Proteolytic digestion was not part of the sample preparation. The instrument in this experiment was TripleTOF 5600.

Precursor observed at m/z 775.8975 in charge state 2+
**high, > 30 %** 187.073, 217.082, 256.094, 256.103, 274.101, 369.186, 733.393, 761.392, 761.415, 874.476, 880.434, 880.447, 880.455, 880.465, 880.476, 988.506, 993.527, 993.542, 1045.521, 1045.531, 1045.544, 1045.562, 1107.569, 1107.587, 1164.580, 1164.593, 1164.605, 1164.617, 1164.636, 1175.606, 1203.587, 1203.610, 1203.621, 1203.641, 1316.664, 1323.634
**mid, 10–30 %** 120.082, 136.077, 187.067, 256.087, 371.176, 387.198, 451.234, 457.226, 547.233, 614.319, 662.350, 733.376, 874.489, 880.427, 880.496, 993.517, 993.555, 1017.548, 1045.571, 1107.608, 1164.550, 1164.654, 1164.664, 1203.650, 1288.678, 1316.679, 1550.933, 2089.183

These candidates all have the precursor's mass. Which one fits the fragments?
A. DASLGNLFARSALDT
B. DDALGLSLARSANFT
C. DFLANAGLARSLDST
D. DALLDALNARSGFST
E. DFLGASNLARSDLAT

A - DASLGNLFARSALDT. Per candidate, the matched b and y ions number 12 for A, 0 for B, 2 for C, 1 for D and 5 for E.

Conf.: high, 99%
Labelled peaks:
- Imm-F, 120.082
- b2+, 187.073
- y2-H2O+, 217.082
- b3-H2O+, 256.094
- b3+, 274.101
- b4-H2O+, 369.186
- b4+, 387.198
- y6+, 662.350
- y7+, 733.376
- y8+, 880.455
- y9+, 993.542
- a10+, 1017.548
- b10+, 1045.544
- y10+, 1107.587
- y11+, 1164.605
- a12+, 1175.606
- b12+, 1203.610
- b13+, 1316.679